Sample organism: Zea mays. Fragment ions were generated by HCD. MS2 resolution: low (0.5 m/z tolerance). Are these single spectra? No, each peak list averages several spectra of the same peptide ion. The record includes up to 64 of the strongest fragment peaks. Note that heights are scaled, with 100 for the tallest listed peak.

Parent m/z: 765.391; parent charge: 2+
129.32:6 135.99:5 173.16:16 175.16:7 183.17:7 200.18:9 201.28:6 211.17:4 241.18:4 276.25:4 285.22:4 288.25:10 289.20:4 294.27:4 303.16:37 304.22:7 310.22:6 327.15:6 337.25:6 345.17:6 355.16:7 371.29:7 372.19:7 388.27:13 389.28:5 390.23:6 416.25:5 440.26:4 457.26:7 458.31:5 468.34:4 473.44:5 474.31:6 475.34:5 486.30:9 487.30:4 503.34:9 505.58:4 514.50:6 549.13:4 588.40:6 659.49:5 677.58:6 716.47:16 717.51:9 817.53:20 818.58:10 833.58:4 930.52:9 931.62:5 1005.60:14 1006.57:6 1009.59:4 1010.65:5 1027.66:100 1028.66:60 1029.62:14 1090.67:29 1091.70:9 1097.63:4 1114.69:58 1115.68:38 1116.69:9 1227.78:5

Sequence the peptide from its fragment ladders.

Precursor: m/z 765.391; charge: 2+; neutral mass: 1528.767 Da.

y ladder as read from the C-terminus, with water plus a proton (19.018) as the base:
y1 175.16: +156.14 = R
y2 288.25: +113.09 = L/I
y? 474.31: +186.06 = maybe W, or A + D, or E + G, or S + V; order not shown
y? 588.40: +114.09 = N
y? 659.49: +71.09 = A
y? 716.47: +56.98 = G
y? 817.53: +101.06 = T
y? 930.52: +112.99 = L/I
y? 1027.66: +97.14 = P
y? 1114.69: +87.03 = S
y? 1227.78: +113.09 = L/I
How far from the last y ion to MH+? 301.99 = a gap, not read here

Beginning at a proton (1.007), read the b ions from the N-terminus:
b? 303.16: +302.15 = a gap, not read here
b? 416.25: +113.09 = L/I
b? 503.34: +87.09 = S

Together the steps give <gap 302.15>LSPLTGAN<gap 186.06>LR, with each open stretch written as its mass. Mass does not tell L from I, so L stands for either.

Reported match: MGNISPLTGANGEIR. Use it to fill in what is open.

302.15 Da is MGN, whose residues add up to 302.105.
186.06 Da is GE, whose residues add up to 186.064.
Whole peptide: calculated 1528.767 Da, measured 1528.767.

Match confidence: 99%
Matched peaks: {"175.16": "y1", "285.22": "b3-H2O", "288.25": "y2", "303.16": "b3", "388.27": "a4", "416.25": "b4", "474.31": "y4", "486.30": "b5-NH3", "487.30": "b5-NH3 M+1", "503.34": "b5", "514.50": "y10++", "588.40": "y5", "659.49": "y6", "716.47": "y7", "717.51": "y7 M+1", "817.53": "y8", "818.58": "y8 M+1", "930.52": "y9", "931.62": "y9 M+1", "1009.59": "y10-H2O", "1010.65": "y10-NH3", "1027.66": "y10", "1028.66": "y10 M+1", "1097.63": "y11-NH3", "1114.69": "y11", "1115.68": "y11 M+1", "1227.78": "y12"}